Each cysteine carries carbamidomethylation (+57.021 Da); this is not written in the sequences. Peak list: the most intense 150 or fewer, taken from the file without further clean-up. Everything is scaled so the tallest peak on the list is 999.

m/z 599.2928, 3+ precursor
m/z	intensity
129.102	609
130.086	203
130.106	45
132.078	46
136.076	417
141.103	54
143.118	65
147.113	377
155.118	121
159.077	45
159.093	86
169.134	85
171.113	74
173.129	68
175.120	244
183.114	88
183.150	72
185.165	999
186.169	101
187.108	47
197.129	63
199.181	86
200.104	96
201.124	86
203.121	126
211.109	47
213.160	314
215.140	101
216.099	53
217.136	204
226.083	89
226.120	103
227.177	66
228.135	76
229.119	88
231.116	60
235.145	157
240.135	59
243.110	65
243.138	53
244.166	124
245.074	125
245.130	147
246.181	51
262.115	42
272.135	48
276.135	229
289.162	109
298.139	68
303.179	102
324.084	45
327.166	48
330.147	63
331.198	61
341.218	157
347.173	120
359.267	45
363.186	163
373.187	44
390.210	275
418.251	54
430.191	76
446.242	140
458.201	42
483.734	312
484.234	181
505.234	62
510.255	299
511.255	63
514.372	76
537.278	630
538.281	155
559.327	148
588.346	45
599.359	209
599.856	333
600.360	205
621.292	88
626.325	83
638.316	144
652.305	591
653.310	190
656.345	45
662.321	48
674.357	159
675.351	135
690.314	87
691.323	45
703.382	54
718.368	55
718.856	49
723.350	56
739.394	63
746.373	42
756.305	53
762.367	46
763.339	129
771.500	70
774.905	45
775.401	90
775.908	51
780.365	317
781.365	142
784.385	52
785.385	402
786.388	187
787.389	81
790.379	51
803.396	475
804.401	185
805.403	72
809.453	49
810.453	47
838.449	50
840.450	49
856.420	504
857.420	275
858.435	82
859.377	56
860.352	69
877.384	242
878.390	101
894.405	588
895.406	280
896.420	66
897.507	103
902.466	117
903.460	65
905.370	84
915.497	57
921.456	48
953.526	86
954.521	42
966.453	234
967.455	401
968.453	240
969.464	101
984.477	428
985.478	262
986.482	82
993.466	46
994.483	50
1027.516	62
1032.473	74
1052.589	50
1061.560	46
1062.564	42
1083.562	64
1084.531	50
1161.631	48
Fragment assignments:
- y1, 175.120
- y2-NH3, 272.135
- b2, 276.135
- y2, 289.162
- y3-NH3, 373.187
- y3, 390.210
- a4, 418.251
- b4, 446.242
- y4, 537.278
- y4 iso1, 538.281
- b5, 559.327
- b11-H2O^2, 621.292
- y5, 652.305
- y5 iso1, 653.310
- b6-H2O, 656.345
- b6, 674.357
- y12-H2O^2, 723.350
- b7-CH4SO, 739.394
- y6-NH3, 763.339
- a7, 775.401
- y6, 780.365
- y6 iso1, 781.365
- b7-H2O, 785.385
- b7-H2O iso1, 786.388
- b7-H2O iso2, 787.389
- b7, 803.396
- b7 iso1, 804.401
- b7 iso2, 805.403
- y7-NH3, 877.384
- y7-NH3 iso1, 878.390
- y7, 894.405
- y7 iso1, 895.406
- b8, 902.466
- y8, 993.466
Top hit: M(+15.99)KGLIDEVNQDFTNR
Confidence: near certain, 99%
PTMs: oxidation on M1
Chemical formula: C75H122N22O27S
Calculated mass: 1794.8570 Da
Explained intensity: 33%
Protein match: Fibrinogen alpha chain (FGA, P02671)
Species: Homo sapiens
Neutral mass: 1794.857 Da

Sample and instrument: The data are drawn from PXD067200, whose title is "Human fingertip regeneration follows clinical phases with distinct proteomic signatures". organism=Homo sapiens. Human fingertip amputations were treated with a silicone finger cap with a reservoir from which wound fluid was collected at regular intervals during regeneration. Wound fluid proteomes were profiled by gel-based LC-MS/MS to characterize four clinically defined regeneration phases (coagulation, hypergranulation, proliferation, epithelialization). Each wound fluid sample was separated on a gel and cut into several regions that were measured separately. Wound fluid proteins separated by gel; gel regions excised, reduced, alkylated, in-gel trypsin digested; retention time peptide standards spiked; nano-LC with trap column, 90 min gradient; Q Exactive HF data-dependent acquisition, label-free. Experimental condition: material: wound fluid; clinical group: fingertip amputation wound; treatment: silicone finger cap. The peptides result from digestion with trypsin. The instrument was Q Exactive HF.